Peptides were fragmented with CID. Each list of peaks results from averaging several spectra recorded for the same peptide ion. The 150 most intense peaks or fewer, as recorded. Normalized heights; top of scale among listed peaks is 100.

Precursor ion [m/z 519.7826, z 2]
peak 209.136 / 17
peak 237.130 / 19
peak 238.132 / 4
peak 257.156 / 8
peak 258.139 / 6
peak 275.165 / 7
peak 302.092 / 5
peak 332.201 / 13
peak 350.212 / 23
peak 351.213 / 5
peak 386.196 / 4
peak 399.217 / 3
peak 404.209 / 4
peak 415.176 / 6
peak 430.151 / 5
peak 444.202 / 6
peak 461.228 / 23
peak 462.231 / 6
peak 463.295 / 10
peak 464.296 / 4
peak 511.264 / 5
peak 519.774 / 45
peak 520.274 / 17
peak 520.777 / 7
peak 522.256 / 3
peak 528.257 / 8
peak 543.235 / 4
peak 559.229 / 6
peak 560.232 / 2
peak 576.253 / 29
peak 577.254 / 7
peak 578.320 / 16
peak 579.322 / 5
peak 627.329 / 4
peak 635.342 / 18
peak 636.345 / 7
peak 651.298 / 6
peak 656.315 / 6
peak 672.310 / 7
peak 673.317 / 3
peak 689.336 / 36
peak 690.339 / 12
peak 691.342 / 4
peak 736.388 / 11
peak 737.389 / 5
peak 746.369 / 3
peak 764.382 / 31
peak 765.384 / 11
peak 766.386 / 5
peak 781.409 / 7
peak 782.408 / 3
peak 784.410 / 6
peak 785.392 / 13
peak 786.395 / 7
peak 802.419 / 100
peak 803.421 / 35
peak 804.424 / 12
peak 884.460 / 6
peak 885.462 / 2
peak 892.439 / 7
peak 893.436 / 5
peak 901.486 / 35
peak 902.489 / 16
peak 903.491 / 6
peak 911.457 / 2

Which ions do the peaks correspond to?
802.419 y7, 519.774 prec++, 689.336 y6, 901.486 y8, 803.421 y7 isotope, 764.382 b7, 576.253 y5, 350.212 b3, 461.228 y4, 237.130 b2, 635.342 b6, 209.136 a2, 520.274 prec++ isotope, 902.489 y8 isotope, 578.320 b5, 332.201 b3-H2O, 785.392 y7-NH3, 690.339 y6 isotope, 804.424 y7 2nd isotope, 765.384 b7 isotope, 736.388 a7, 463.295 b4, 257.156 y2-H2O, 520.777 prec++ 2nd isotope, 577.254 y5 isotope, 892.439 b8, 672.310 y6-NH3, 636.345 b6 isotope, 275.165 y2, 786.395 y7-NH3 isotope, 559.229 y5-NH3, 903.491 y8 2nd isotope, 444.202 y4-NH3, 884.460 y8-NH3, 258.139 y2-NH3, 784.410 y7-H2O, 462.231 y4 isotope, 415.176 internal IDGE, 302.092 internal DGE, 766.386 b7 2nd isotope, 737.389 a7 isotope, 893.436 b8 isotope, 430.151 internal DGEQ, 579.322 b5 isotope, 511.264 prec-NH3++, 351.213 b3 isotope, 386.196 y3-H2O, 238.132 b2 isotope, 464.296 b4 isotope, 404.209 y3, 691.342 y6 2nd isotope, 746.369 b7-H2O, 673.317 y6-NH3 isotope, 399.217 internal IIDG, 560.232 y5-NH3 isotope, 885.462 y8-NH3 isotope

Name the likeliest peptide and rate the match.
HVIIDGEQK
Match probability: 99%
Could also be: n/a

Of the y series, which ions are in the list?
y2, y3, y4, y5, y6, y7 and y8.

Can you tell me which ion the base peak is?
At m/z 802.419 the ion is y7, which denotes the last 7 residues (IIDGEQK), charge 1+.